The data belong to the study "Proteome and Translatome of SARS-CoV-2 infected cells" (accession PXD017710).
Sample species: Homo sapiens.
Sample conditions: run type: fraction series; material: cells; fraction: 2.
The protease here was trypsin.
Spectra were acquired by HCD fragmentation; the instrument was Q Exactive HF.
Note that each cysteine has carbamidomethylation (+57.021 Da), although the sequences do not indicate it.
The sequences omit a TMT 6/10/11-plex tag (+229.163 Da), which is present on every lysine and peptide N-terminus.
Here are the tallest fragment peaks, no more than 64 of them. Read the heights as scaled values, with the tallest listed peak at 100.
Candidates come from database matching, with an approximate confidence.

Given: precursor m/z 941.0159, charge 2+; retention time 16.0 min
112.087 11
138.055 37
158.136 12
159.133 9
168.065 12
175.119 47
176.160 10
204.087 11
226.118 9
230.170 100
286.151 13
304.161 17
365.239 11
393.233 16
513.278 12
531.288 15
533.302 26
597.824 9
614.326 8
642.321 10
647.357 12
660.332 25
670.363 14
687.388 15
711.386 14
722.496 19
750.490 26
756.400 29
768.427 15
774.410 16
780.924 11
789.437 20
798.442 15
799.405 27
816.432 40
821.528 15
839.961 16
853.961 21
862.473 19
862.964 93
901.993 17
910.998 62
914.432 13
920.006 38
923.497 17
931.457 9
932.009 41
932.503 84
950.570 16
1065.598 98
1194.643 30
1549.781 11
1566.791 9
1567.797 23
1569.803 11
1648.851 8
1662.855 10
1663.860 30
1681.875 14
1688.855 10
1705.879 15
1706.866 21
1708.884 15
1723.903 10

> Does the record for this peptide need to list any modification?
Negative.

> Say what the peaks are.
- Imm-R-NH3, 112.09
- y1, 175.12
- tag ion, 230.17
- y2-H2O, 286.15
- y2, 304.16
- a1, 365.24
- b1, 393.23
- int(EVQR), 513.28
- b5++, 533.30
- b6++, 597.82
- b7++, 647.36
- y5-NH3, 670.36
- y5, 687.39
- b8++, 711.39
- a2, 722.50
- b2, 750.49
- b9-NH3++, 780.92
- b9++, 789.44
- y6-NH3, 799.41
- y6, 816.43
- b3, 821.53
- b10++, 853.96
- y7-NH3, 914.43
- y7, 931.46
- precursor-H2O++, 932.01
- precursor-NH3++, 932.50
- b4, 950.57
- b5, 1065.60
- b6, 1194.64

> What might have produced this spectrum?
1. YKAEDEVQRER 99%

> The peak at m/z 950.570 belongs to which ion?
m/z 950.570 represents b4, namely the first 4 residues (YKAE), charge 1+.

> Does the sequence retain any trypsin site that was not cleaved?
2 missed, following K2 and R9.